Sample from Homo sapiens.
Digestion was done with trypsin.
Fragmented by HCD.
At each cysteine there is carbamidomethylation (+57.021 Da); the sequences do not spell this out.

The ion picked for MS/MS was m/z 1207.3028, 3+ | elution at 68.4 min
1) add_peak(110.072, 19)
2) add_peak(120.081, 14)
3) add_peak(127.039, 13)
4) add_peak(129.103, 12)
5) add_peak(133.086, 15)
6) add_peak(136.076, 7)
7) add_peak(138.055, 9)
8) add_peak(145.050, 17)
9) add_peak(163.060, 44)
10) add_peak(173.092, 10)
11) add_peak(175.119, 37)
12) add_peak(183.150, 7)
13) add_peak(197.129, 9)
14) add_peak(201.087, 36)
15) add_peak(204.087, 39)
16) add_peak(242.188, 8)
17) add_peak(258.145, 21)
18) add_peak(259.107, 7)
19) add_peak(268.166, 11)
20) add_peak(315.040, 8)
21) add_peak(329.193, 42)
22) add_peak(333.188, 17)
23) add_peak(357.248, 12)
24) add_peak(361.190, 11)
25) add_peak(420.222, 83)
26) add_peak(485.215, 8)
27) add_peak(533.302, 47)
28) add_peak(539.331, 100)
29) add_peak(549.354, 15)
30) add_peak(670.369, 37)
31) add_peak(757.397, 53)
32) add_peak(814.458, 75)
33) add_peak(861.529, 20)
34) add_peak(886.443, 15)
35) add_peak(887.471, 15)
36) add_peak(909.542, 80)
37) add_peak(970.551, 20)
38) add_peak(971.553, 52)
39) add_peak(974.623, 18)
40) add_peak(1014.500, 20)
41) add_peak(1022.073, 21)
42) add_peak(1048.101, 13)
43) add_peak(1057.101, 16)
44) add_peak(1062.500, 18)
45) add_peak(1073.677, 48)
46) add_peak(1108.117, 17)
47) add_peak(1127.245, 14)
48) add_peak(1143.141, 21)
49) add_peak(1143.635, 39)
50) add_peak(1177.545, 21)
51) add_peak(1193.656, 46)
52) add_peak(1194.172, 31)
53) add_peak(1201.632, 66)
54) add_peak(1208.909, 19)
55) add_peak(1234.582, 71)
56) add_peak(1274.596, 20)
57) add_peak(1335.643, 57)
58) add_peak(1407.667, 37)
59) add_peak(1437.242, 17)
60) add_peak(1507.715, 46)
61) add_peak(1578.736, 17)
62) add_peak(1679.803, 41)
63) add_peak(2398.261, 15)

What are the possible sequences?
KLHGLQAILVHEASGTTAITATATGYQESHLSSAR
Probability correct: 0.99
Alternatives: none found

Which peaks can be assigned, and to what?
imm(H) at 110.07, imm(Y) at 136.08, internal-TA at 173.09, y1 at 175.12, internal-EA at 201.09, b2 at 242.19, y3 at 333.19, y4 at 420.22, y5 at 533.30, b5 at 549.35, y6 at 670.37, y7 at 757.40, b8 at 861.53, y8 at 886.44, b9 at 974.62, y9 at 1014.50, b21-H2O++ at 1048.10, b21++ at 1057.10, b10 at 1073.68, b23++ at 1143.14, b23++ isotope at 1143.64, y10 at 1177.55, b24++ at 1193.66, p-NH3+++ at 1201.63, y11 at 1234.58, y12 at 1335.64, y14 at 1507.72, y15 at 1578.74, y16 at 1679.80

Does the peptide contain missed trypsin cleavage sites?
Yes: after K1 (1 in all).